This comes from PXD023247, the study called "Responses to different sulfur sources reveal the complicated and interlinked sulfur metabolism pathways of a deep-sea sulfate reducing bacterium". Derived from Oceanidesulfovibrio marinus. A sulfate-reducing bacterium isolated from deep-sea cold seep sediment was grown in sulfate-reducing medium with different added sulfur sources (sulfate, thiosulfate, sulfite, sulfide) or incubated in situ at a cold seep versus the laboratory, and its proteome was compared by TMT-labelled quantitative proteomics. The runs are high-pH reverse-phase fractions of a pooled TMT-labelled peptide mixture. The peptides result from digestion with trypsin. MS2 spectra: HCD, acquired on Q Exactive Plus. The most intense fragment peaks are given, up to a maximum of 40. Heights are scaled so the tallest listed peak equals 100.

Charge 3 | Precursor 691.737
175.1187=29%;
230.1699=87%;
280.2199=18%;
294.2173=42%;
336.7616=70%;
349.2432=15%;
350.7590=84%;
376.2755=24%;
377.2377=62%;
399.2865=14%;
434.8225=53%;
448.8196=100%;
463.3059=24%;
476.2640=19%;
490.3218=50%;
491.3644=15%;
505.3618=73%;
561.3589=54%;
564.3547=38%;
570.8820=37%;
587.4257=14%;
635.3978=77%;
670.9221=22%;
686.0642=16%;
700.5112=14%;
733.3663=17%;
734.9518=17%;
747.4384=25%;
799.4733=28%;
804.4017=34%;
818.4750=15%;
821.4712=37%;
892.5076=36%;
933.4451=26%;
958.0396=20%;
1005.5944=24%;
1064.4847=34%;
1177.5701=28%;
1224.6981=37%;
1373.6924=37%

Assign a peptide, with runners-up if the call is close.
(tmt)-K(tmt)IPVIMEAQEVMAR
Assignment confidence: confident, 99%

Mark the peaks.
* 175.1187 = y1
* 476.2640 = y4
* 733.3663 = y6
* 804.4017 = y7
* 933.4451 = y8
* 1064.4847 = y9
* 1177.5701 = y10
* 1373.6924 = y12
* 587.4257 = b1
* 294.2173 = b1++
* 700.5112 = b2
* 350.7590 = b2++
* 399.2865 = b3++
* 448.8196 = b4++
* 505.3618 = b5++
* 570.8820 = b6++
* 635.3978 = b7++
* 670.9221 = b8++
* 734.9518 = b9++
* 799.4733 = b10++
* 686.0642 = precursor-NH3+++
* 230.1699 = tag ion
Probably co-isolated: (tmt)-FIAWATSK(tmt), charge 2, m/z 691.42; its peaks: y1 376.2755, y2 463.3059, b2 490.3218, b3 561.3589, y3 564.3547, b4 747.4384, b5 818.4750, y5 821.4712, y6 892.5076, y7 1005.5944